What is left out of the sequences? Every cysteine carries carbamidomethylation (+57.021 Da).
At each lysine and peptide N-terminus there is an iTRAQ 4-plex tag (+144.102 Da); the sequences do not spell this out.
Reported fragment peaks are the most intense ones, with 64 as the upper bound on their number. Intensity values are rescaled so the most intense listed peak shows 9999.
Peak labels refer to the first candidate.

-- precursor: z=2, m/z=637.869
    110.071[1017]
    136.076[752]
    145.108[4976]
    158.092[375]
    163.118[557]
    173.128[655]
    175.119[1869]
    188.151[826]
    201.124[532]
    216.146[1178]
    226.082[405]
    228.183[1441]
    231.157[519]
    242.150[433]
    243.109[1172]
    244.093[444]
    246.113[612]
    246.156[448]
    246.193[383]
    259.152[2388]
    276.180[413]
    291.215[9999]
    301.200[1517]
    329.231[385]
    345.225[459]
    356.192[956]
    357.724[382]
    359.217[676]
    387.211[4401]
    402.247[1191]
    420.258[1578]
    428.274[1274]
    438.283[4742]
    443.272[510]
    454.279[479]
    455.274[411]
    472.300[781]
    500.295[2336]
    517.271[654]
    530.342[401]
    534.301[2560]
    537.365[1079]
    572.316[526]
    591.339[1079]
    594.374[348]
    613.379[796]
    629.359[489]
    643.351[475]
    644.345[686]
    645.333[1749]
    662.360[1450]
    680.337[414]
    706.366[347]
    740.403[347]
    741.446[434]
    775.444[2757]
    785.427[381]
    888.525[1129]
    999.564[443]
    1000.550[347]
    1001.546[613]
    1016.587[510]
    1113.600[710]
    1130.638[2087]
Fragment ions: 145.108 (cleaved tag); 226.082 (internal-NE-H2O); 231.157 (a1); 242.150 (internal-QI); 243.109 (internal-QN); 244.093 (internal-NE); 259.152 (b1); 291.215 (y1); 356.192 (internal-LQN); 359.217 (a2); 387.211 (b2); 402.247 (y2-H2O); 420.258 (y2); 472.300 (a3); 500.295 (b3); 517.271 (y3-NH3); 534.301 (y3); 613.379 (b4); 629.359 (precursor-NH3 2+); 644.345 (y4-H2O); 645.333 (y4-NH3); 662.360 (y4); 775.444 (y5); 888.525 (y6); 999.564 (y7-NH3); 1016.587 (y7)
Sequence: NQILQNEK (99%)
Mods: only the fixed ones
Theoretical neutral mass: 1273.7234 Da
From protein: Myosin-10 (Myh10, Q61879)
Organism: Mus musculus
Precursor neutral mass: 1273.723 Da
Order taken from the database: none

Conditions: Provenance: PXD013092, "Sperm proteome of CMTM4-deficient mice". The sample comes from Mus musculus. Conditions of this sample: material: sperm; itraq mix: Cmtm4 knockout and wild type. Digestion was done with trypsin. What were the spectra measured on? Q Exactive.